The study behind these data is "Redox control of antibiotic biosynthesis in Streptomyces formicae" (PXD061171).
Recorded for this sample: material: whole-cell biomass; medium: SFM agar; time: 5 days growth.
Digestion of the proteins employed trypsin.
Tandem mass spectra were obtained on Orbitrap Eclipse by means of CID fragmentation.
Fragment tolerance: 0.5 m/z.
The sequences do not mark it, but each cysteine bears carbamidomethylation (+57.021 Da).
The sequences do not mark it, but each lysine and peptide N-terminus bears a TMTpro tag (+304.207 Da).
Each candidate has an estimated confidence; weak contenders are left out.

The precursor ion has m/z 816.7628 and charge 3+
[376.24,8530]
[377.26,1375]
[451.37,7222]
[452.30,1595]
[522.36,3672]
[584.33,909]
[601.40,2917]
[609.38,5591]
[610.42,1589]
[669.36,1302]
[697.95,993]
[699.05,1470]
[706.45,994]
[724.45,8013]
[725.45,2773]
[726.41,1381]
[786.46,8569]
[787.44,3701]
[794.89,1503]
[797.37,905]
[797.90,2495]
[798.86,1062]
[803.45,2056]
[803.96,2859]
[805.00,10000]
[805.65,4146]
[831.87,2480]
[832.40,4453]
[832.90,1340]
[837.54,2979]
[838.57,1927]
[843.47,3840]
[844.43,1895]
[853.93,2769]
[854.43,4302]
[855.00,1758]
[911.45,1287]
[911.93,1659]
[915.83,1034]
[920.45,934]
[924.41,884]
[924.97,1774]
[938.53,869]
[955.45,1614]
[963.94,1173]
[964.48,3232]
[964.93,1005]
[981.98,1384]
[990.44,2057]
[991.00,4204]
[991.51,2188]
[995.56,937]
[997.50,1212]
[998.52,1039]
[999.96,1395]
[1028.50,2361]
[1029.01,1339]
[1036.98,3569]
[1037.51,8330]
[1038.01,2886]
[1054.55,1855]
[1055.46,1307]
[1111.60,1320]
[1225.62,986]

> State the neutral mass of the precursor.
(m/z − 1.00728) × 3 = 2447.267 Da.

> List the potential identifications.
APQGQGPGGGGGGGGGGTLDSAK (0.99)

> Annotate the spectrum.
y1+ 451.37
y2+ 522.36
y3+ 609.38
y4+ 724.45
y5+ 837.54
y6+ 938.53
y7+ 995.56
y13++ 669.36
y14++ 697.95
y17++ 803.45
y18++ 832.40
y20++ 924.41
y22++ 1036.98
b1+ 376.24
b3+ 601.40
b5+ 786.46
b6+ 843.47
b8+ 997.50
b9+ 1054.55
b10+ 1111.60
b12+ 1225.62
b15++ 699.05
b20++ 920.45
b21++ 963.94
b22++ 999.96
y4-H2O+ 706.45
b18-H2O++ 797.37
b19-H2O++ 853.93
b20-H2O++ 911.45
b22-H2O++ 990.44
b1+ isotope 377.26
y1+ isotope 452.30
y3+ isotope 610.42
y4+ isotope 725.45
b5+ isotope 787.44
y5+ isotope 838.57
b6+ isotope 844.43
b9+ isotope 1055.46

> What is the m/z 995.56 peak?
m/z 995.56 = y7+; the last 7 residues (GTLDSAK), charge 1+.

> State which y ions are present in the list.
y1, y2, y3, y4, y5, y6, y7, y13, y14, y17, y18, y20 and y22.